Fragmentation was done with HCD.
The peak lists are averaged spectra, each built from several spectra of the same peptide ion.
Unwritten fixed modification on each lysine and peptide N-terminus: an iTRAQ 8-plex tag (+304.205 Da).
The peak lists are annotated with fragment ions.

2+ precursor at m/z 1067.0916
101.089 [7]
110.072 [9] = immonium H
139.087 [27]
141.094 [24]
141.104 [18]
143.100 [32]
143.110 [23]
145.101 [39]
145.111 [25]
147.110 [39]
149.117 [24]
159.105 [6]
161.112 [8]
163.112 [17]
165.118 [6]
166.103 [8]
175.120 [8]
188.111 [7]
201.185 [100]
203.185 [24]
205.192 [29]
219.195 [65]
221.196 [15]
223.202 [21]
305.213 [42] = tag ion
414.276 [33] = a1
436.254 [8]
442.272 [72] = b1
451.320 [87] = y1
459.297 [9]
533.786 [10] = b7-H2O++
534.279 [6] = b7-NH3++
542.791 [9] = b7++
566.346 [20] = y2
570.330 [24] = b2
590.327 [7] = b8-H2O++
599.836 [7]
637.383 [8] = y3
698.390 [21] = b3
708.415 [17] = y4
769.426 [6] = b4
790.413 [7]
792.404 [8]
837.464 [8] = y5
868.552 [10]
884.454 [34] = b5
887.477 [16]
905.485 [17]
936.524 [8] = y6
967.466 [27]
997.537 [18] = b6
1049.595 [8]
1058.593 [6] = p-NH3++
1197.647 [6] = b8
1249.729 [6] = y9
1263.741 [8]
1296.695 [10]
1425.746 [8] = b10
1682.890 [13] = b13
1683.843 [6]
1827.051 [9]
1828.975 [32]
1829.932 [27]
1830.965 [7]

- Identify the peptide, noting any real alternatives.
  HQQADLSLVEAADK (99%)

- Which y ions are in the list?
  y1, y2, y3, y4, y5, y6 and y9.